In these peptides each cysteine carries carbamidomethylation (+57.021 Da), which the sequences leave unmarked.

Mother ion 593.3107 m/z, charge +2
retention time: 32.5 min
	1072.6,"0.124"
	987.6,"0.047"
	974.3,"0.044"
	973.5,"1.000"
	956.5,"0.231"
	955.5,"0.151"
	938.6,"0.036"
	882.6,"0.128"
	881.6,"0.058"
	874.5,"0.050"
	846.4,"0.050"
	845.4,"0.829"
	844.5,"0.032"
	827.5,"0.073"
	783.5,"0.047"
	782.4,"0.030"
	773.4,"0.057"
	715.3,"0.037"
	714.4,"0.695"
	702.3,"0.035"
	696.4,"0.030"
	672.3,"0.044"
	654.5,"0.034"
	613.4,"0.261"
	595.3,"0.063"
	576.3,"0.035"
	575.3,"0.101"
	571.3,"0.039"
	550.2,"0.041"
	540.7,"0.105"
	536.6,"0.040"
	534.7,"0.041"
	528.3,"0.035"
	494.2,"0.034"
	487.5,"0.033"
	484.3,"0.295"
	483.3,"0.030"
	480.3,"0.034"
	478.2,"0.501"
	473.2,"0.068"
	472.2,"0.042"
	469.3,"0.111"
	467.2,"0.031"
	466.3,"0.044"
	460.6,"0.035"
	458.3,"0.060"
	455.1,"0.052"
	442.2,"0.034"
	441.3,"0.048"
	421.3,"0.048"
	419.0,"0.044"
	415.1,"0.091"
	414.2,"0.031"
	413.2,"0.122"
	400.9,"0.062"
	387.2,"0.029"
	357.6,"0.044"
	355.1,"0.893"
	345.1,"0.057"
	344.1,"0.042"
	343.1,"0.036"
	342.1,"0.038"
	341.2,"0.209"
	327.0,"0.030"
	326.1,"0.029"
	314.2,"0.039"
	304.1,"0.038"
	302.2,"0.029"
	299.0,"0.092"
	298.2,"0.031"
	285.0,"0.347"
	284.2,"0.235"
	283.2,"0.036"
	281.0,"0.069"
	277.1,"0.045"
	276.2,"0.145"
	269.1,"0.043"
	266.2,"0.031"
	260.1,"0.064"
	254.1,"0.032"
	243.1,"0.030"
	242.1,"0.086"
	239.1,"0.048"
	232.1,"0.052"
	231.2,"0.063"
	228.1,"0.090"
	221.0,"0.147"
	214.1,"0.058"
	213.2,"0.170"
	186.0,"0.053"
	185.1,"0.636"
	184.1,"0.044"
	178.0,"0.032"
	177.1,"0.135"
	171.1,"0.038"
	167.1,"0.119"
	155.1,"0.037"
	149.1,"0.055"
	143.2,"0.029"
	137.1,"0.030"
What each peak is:
y1 +R(+10)	185.1
y2 +V	284.2
y3 +E	413.2
y4 +A	484.3
y5 +E	613.4
y6 +T	714.4
y7 +M	845.4
y8 +Q	973.5
y9 +V	1072.6
b2 +IV	213.2
b3 +Q	341.2
b4 +M	472.2
b6 +TE	702.3
b7 +A	773.4
y1-18	167.1
y2-18	266.2
y4-18	466.3
y5-18	595.3
y6-18	696.4
y7-18	827.5
y8-18	955.5
y8-17	956.5
y3 13C	414.2
y6 13C	715.3
y7 13C	846.4
Potential peptides:
* IVQMTEAEVR(+10) | almost certain, 99%
Calculated mass: 1184.6099 Da
Error: -2.6 ppm
Bond coverage: 9 of 9
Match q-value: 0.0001
Species: Homo sapiens
Residues whose order the peaks leave open: none

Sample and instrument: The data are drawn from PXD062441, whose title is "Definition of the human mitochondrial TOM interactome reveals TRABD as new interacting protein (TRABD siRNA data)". Material from Homo sapiens was analysed. Sample conditions: strain: HEK293 Flp-In T-REx; material: whole cell lysate; medium: SILAC DMEM high glucose with 10% dialyzed FBS; time: 72 h after siRNA transfection; silac mix: TRABD siRNA versus non-targeting siRNA. Digestion protease: trypsin. These are HCD spectra acquired on Orbitrap Ascend. Fragment tolerance: 0.5 m/z.